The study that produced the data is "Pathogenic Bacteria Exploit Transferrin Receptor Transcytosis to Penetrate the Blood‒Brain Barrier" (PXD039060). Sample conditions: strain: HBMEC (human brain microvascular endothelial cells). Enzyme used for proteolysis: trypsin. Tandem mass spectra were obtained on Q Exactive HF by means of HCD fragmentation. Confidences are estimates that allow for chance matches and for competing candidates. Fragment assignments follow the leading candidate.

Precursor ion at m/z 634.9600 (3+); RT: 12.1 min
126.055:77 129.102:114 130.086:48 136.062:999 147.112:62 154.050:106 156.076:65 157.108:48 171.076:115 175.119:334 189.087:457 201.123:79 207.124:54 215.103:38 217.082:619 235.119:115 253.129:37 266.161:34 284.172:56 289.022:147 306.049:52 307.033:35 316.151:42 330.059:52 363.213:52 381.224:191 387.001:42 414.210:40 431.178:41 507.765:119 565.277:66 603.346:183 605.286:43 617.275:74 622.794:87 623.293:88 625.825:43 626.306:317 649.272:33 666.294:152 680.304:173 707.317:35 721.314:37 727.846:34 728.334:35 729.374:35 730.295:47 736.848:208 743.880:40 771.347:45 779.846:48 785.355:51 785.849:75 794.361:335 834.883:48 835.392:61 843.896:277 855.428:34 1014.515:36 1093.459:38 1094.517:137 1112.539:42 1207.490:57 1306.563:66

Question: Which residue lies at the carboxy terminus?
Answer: Lysine, symbol K.

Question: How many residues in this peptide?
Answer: Length: 16 residues.

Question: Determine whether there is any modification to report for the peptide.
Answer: No.

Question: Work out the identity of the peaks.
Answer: b2+ 217.082; a2+ 189.087; y13++ 794.361; y14++ 843.896; y12++ 736.848; y3+ 381.224; y11++ 680.304; y8++ 507.765; int(PH) 235.119; y1-H2O+ 129.102; y10++ isotope 623.293; y10++ 622.794; y13-NH3++ 785.849; y9++ 565.277; y1+ 147.112; y14-H2O++ isotope 835.392; y2+ 284.172; int(PH-CO) 207.124; y3-H2O+ 363.213; y13-H2O++ 785.355; y14-H2O++ 834.883; y1-NH3+ 130.086; b3+ 316.151; b4+ 431.178; int(VD) 215.103; y8+ 1014.515; y6+ 729.374; y12-NH3++ 728.334; y12-H2O++ 727.846; y2-H2O+ 266.161

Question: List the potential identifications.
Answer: {"SEVDIDDDERPHNPHK": "99%"}

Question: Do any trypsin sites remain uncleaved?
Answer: Zero.

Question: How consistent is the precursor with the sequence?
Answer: Against the calculated m/z of 634.9574, the error is +4.1 ppm.

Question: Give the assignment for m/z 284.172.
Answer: That peak, m/z 284.172, is y2+: the last 2 residues (HK), charge 1+.

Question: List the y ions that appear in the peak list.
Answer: y1, y2, y3, y6, y8, y9, y10, y11, y12, y13 and y14.